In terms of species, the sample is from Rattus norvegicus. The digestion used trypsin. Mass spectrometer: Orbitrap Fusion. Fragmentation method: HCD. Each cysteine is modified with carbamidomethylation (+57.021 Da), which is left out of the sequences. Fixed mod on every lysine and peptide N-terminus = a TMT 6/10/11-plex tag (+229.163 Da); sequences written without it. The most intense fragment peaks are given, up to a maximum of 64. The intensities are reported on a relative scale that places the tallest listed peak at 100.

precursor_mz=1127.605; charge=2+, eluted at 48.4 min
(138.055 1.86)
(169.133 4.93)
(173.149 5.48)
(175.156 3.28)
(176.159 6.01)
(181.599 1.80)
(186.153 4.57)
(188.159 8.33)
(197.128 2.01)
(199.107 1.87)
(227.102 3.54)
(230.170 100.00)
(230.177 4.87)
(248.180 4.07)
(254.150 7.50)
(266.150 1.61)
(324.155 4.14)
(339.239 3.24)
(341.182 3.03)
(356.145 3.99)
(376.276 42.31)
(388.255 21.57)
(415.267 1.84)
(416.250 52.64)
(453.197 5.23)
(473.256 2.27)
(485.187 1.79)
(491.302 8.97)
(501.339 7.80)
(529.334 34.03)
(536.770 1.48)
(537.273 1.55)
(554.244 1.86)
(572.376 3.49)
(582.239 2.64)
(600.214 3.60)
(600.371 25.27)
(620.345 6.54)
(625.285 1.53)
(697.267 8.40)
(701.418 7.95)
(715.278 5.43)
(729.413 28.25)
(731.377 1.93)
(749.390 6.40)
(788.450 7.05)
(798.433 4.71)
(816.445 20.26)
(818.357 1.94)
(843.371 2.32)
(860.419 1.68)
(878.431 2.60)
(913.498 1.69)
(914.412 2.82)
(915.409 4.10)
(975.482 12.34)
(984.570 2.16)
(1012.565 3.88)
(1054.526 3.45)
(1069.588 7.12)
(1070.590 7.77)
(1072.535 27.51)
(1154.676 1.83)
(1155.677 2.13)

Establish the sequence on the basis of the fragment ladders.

Precursor: m/z 1127.605; charge: 2+; neutral mass: 2253.195 Da.

Reading from the C-terminal end, the y series starts at water plus a proton (19.018):
y1 376.276: +357.258 = K(+229.16)
y2 491.302: +115.026 = D
y3 620.345: +129.043 = E
y4 749.390: +129.045 = E
y5 878.431: +129.041 = E
y6 975.482: +97.051 = P
y7 1072.535: +97.053 = P
Gap between the last y ion and the whole peptide (MH+): 1181.67 = an unassigned stretch

b ions, from the N-terminus, starting at a proton (1.007):
b1 416.250: +415.243 = W with the terminal +229.16
b2 529.334: +113.084 = L/I
b3 600.371: +71.037 = A
b4 729.413: +129.042 = E
b5 816.445: +87.032 = S
b6 913.498: +97.053 = P
b7 1012.565: +99.067 = V
b8 1069.588: +57.023 = G

Between the cleavages of b 1069.588 and y 1072.535, by the precursor mass: 113.09 = L/I

WLAESPVGLPPEEEDK is the matched peptide, and its calculated mass is 2253.193 Da. Note that the steps do not separate L from I.

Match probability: 0.99
Peak identities:
  376.28 y1
  491.30 y2
  620.35 y3
  749.39 y4
  878.43 y5
  975.48 y6
  1072.54 y7
  416.25 b1
  529.33 b2
  600.37 b3
  729.41 b4
  816.45 b5
  913.50 b6
  1012.57 b7
  1069.59 b8
  731.38 y4-H2O
  860.42 y5-H2O
  1054.53 y7-H2O
  798.43 b5-H2O
  388.26 a1
  501.34 a2
  572.38 a3
  701.42 a4
  788.45 a5
  984.57 a7
  169.13 internal PV-CO
  197.13 internal PV
  199.11 internal PE-CO
  227.10 internal PE
  254.15 internal PVG
  324.16 internal PPE
  341.18 internal SPVG
  356.15 internal PEE
  453.20 internal PPEE
  485.19 internal PEEE
  582.24 internal PPEEE
  600.21 internal PEEED
  697.27 internal PPEEED
  230.17 cleaved tag
  1070.59 b8 13C